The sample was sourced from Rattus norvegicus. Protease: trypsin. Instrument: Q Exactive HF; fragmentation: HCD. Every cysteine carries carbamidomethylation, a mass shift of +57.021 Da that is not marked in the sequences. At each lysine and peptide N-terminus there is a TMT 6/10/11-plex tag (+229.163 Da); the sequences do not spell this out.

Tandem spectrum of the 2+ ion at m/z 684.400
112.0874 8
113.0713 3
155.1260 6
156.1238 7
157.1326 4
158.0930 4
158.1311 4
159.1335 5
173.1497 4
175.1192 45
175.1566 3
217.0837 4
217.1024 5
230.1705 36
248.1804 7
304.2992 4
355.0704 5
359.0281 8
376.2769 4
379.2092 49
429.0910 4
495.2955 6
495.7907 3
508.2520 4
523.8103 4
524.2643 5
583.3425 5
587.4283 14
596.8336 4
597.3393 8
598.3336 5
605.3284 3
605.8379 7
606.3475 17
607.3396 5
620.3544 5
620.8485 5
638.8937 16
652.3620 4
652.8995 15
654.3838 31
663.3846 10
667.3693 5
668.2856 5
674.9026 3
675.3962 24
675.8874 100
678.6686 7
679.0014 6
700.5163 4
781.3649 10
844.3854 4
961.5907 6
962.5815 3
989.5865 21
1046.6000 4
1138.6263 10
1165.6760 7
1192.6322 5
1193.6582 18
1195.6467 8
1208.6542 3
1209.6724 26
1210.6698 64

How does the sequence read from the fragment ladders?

The precursor sits at m/z 684.400 with charge 2+, so the neutral mass is 1366.785 Da.

y series, C-terminal residue first, counted from water plus a proton (19.018):
y1 175.1192: +156.1014 = R
y3 379.2092: +204.0900 = a gap that may be F + G (this step gives no order)
y4 508.2520: +129.0428 = E
y5 668.2856: +160.0336 = C(+57.02)
y6 781.3649: +113.0793 = L/I
End of the y ladder to MH+: 586.43 = K(+229.16) with the terminal +229.16

b ions read from the N-terminal end; the starting point is a proton (1.007):
b1 587.4283: +586.4210 = K(+229.16) with the terminal +229.16
b2 700.5163: +113.0880 = L/I
b4 989.5865: +289.0702 = a gap that may be C(+57.02) + E (this step gives no order)
b5 1046.6000: +57.0135 = G
b6 1193.6582: +147.0582 = F
Last b -> MH+ - H2O (whole peptide): 156.12 = R

Match: KICEGFR, calculated mass 1366.780 Da. Telling L from I takes more than these masses.

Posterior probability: 0.99
Matched peaks: Imm-R-NH3 = 112.09 | y1-NH3 = 158.09 | y1 = 175.12 | intact tag = 230.17 | y3 = 379.21 | b4++ = 495.30 | y4 = 508.25 | b5++ = 523.81 | b1 = 587.43 | b6++ = 597.34 | y5 = 668.29 | prec-H2O++ = 675.40 | prec-NH3++ = 675.89 | b2 = 700.52 | y6 = 781.36 | a4 = 961.59 | b4 = 989.59 | b5 = 1046.60 | a6 = 1165.68 | b6 = 1193.66